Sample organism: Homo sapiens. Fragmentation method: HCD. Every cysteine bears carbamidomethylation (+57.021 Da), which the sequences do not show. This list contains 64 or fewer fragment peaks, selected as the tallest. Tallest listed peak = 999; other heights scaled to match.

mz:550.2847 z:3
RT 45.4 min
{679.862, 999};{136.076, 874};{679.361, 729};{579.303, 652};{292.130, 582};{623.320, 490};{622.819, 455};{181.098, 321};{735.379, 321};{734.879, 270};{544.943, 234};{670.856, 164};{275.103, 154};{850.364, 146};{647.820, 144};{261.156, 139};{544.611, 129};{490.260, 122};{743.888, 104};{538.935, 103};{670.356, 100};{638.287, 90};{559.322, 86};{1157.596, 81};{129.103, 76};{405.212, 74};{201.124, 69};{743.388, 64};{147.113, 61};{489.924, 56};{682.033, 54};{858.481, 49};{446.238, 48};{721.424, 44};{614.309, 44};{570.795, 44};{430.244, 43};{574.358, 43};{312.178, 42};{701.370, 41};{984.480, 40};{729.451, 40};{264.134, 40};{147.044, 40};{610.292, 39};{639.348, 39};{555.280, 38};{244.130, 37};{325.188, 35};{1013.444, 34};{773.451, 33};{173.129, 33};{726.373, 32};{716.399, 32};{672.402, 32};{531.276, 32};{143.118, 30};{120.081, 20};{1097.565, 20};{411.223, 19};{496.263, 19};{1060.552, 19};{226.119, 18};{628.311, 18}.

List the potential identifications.
YQLSPSDHFSLINK, probability 0.99

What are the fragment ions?
147.113 y1, 261.156 y2, 574.358 y5, 721.424 y6, 858.481 y7, 1060.552 y9, 1157.596 y10, 579.303 y10++, 622.819 y11++, 679.361 y12++, 743.388 y13++, 292.130 b2, 405.212 b3, 129.103 y1-H2O, 244.130 y2-NH3, 570.795 y10-NH3++, 614.309 y11-NH3++, 670.356 y12-H2O++, 734.879 y13-NH3++, 275.103 b2-NH3, 264.134 a2, 544.611 precursor-NH3+++, 173.129 internal-LS-CO, 201.124 internal-LS, 120.081 imm F, 136.076 imm Y, 544.943 precursor-NH3+++ M+1, 623.320 y11++ M+1, 670.856 y12-H2O++ M+1, 679.862 y12++ M+1, 735.379 y13-NH3++ M+1, 743.888 y13++ M+1

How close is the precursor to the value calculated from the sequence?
+4.0 ppm, based on a calculated m/z of 550.2825.

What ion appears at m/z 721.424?
The ion y6 gives the peak at m/z 721.424; it corresponds to the last 6 residues (FSLINK), charge 1+.

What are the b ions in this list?
b2 and b3.